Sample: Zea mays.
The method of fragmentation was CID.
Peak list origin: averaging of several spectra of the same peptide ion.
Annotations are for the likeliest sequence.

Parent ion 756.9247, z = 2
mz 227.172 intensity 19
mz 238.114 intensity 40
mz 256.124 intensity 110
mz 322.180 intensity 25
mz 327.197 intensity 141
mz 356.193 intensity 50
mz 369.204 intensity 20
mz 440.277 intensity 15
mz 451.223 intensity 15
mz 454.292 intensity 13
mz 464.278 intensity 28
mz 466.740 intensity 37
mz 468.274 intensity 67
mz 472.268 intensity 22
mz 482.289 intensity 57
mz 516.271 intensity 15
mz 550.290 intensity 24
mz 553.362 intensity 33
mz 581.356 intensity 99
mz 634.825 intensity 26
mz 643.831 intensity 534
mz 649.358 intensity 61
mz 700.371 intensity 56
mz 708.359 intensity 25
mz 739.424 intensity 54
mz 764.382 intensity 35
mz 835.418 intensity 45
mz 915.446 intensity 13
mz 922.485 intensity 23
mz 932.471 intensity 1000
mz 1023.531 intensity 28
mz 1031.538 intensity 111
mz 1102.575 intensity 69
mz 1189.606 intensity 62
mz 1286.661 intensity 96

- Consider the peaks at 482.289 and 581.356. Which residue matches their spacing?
  Delta = 99.067; match: valine (V) (residue mass 99.068).

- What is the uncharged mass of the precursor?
  M = (m/z − 1.00728) × 2 = 1511.835 Da.

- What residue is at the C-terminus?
  Residue: arginine (R).

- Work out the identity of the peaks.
  227.172 -> b2, 238.114 -> internal PSA-18, 256.124 -> internal PSA, 322.180 -> y2, 369.204 -> internal LPSA, 451.223 -> y3, 454.292 -> a5, 464.278 -> b5-18, 466.740 -> y8(2+), 482.289 -> b5, 516.271 -> y9(2+), 550.290 -> y4, 553.362 -> a6, 581.356 -> b6, 634.825 -> y12-18(2+), 643.831 -> y12(2+), 649.358 -> y5, 700.371 -> y13(2+), 764.382 -> y6, 835.418 -> y7, 915.446 -> y8-17, 932.471 -> y8, 1031.538 -> y9, 1102.575 -> y10, 1189.606 -> y11, 1286.661 -> y12

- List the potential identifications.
  LLPSAVPADVVEFR - 99%

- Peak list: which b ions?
  b2, b5 and b6.

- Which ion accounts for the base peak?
  Assignment for m/z 932.471: y8, i.e. the last 8 residues (PADVVEFR), charge 1+.

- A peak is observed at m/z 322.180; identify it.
  m/z 322.180, ion y2, the last 2 residues (FR), charge 1+.

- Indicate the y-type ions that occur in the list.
  y2, y3, y4, y5, y6, y7, y8, y9, y10, y11, y12 and y13.